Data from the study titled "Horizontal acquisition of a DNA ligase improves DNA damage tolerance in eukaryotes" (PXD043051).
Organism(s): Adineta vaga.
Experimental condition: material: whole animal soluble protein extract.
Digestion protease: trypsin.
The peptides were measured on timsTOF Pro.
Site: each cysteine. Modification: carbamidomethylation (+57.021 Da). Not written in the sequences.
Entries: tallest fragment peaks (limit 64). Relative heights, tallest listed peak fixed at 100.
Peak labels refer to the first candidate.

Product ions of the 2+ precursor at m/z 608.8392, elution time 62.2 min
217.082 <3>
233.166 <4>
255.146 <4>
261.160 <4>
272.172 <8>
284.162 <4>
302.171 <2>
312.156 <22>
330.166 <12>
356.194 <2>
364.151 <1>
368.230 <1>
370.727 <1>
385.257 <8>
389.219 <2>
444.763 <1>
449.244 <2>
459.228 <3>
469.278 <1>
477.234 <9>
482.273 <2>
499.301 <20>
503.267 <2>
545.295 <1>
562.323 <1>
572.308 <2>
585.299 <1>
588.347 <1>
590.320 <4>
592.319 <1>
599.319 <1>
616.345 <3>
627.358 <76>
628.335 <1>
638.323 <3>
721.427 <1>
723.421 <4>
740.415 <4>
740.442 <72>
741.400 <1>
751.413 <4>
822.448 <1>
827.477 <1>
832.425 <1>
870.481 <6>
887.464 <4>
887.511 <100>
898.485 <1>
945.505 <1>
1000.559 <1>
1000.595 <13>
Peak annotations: y2 +PR = 272.172; y3 +L = 385.257; y4 +N = 499.301; y5 +Q = 627.358; y6 +I = 740.442; y6^2 = 370.727; y7 +F = 887.511; y8 +I = 1000.595; b2 +DT = 217.082; b3 +I = 330.166; b4 +F = 477.234; b5 +I = 590.320; b7 +QN = 832.425; b8 +L = 945.505; y2-NH3 = 255.146; y3-NH3 = 368.230; y4-NH3 = 482.273; y6-NH3 = 723.421; y7-NH3 = 870.481; b3-H2O = 312.156; b4-H2O = 459.228; b5-H2O = 572.308; a3 = 302.171; a5 = 562.323; internal-IF-CO = 233.166; internal-IF = 261.160; internal-IQN = 356.194; internal-FIQ = 389.219; internal-IQNL = 469.278
Putative peptide: DTIFIQNLPR (confidence 0.99)
PTMs: none; Elemental formula: C55H89N15O16; Theoretical neutral mass: 1215.6612 Da; Precursor mass error: +2.2 ppm; Residues whose order the peaks leave open: D1-T2, P9-R10